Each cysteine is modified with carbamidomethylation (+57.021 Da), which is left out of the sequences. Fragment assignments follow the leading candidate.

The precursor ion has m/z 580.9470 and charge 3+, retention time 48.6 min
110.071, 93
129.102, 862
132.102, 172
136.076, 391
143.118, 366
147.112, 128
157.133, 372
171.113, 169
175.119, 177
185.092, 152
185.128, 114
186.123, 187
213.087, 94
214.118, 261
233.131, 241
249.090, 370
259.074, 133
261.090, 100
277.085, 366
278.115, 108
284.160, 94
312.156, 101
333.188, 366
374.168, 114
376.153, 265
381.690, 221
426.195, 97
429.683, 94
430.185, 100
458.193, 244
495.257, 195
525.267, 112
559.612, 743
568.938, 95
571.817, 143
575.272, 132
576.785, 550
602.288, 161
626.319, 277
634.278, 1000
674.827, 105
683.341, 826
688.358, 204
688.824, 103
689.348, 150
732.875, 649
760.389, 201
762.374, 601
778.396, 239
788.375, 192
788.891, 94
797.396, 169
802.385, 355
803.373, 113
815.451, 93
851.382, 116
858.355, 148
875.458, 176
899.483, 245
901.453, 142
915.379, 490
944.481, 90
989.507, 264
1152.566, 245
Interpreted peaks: y1 +R (175.119), y3 +TG (333.188), y6 +GED (634.278), y7 +K (762.374), y7^2 (381.690), y8 +I (875.458), y9 +N (989.507), y9^2 (495.257), y10 +Y (1152.566), y10^2 (576.785), y11^2 +V (626.319), y12^2 +N (683.341), y13^2 +V (732.875), y14^2 +E (797.396), b2 +M[Oxidation]E (277.085), b3 +V (376.153), y12-NH3^2 (674.827), b2-CH4SO (213.087), b2-H2O (259.074), b3-CH4SO (312.156), b4-CH4SO (426.195), b5-CH4SO (525.267), a2 (249.090), prec-CH4SO^3 (559.612), prec-NH3^3 (575.272), int. KG (186.123), int. VN (214.118), int. YN (278.115), immonium Y (136.076)
Best hit: M[Oxidation]EVNVYNIKGEDTGR
P(correct): 0.99
Other contenders: none in contention
Monoisotopic mass: 1739.8148 Da; Precursor error: +2.5 ppm; Share of listed intensity explained: 57%; Cleavages seen: 11 of 14; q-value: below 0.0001; Measured neutral mass: 1739.819 Da; Residues the ladder does not order: G10-D12, T13-G14

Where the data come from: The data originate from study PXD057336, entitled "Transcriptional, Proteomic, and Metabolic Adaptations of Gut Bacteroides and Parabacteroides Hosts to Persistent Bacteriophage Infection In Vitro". Pellets and lyophilized supernatants were lysed in SDS/TEAB, reduced with DTT, alkylated with IAA and trypsin-digested on S-Trap columns. 1D nanoLC-MS/MS ran on a 75 cm C18 column with a 140 min gradient on an Orbitrap Exploris 480, top-15 DDA. Cleavage enzyme: trypsin. Instrument: Orbitrap Exploris 480, HCD.